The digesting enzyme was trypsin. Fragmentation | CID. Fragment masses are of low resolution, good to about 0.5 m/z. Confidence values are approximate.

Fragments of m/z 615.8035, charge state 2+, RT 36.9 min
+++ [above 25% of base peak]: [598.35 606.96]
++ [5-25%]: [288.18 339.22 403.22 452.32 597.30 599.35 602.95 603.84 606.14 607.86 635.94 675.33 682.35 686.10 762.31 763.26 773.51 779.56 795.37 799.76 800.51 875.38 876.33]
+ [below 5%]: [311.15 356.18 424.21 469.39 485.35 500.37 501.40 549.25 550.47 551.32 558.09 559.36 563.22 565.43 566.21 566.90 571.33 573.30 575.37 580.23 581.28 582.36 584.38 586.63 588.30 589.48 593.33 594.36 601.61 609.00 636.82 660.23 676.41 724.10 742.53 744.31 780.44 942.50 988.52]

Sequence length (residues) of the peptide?
The peptide is 10 residues long.

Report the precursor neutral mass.
1229.592 Da, found by subtracting 1.00728 from the m/z and multiplying the difference by 2.

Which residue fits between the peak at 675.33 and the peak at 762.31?
Between the peaks lies a gap of 86.98, matching serine (S), for which the residue mass is 87.03.

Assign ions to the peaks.
y4: 588.30
y5: 675.33
y6: 762.31
y7: 875.38
y8: 988.52
b3: 356.18
b4: 469.39
y6-H2O: 744.31
b3-NH3: 339.22
b4-NH3: 452.32
parent-H2O++: 606.96
y5 isotope: 676.41
y6 isotope: 763.26
y7 isotope: 876.33

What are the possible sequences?
QNILSSDYYK (confidence 99%)

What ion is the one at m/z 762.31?
At m/z 762.31 the ion is y6, which denotes the last 6 residues (SSDYYK), charge 1+.

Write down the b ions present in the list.
b3 and b4.